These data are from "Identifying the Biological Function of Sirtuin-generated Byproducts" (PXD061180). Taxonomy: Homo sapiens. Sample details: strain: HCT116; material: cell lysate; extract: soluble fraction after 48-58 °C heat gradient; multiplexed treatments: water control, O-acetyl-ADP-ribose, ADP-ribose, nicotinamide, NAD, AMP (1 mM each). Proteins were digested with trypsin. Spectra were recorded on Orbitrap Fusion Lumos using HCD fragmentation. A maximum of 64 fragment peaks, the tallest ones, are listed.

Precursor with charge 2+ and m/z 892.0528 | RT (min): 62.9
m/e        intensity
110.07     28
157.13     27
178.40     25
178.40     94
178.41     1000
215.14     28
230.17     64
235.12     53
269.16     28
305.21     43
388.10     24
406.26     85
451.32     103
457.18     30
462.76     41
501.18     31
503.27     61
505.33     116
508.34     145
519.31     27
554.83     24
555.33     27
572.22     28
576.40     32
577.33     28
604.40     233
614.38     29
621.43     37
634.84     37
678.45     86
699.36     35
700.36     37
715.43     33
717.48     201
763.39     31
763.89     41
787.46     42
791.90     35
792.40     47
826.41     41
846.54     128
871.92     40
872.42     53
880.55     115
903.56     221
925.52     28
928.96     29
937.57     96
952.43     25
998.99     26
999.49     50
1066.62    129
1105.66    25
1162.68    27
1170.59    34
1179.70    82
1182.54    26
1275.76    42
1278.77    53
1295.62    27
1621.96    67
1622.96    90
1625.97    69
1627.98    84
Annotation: 604.40 (b3) | 903.56 (y7) | 717.48 (b4) | 508.34 (y2) | 1066.62 (y8) | 846.54 (y6) | 505.33 (b2) | 880.55 (b5) | 451.32 (y1) | 937.57 (b6) | 678.45 (y4) | 406.26 (b1) | 1179.70 (y9) | 1278.77 (y10) | 305.21 (tag ion) | 1275.76 (b10) | 621.43 (y3) | 576.40 (a3) | 1162.68 (b9) | 1105.66 (b8)
Interpretation: (tmtpro)-TVVLYGPAGLGK(tmtpro)
Est. probability: 99%
Modified residues: a TMTpro tag on the N-terminus and a TMTpro tag on K12 | Elemental formula: C71[13C]14H141N15[15N]4O21 | Bonds covered: 10 of 11 | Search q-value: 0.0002 | Taxon: Homo sapiens | Neutral mass: 1782.091 Da | Order not fixed by the main ion series: P7-A8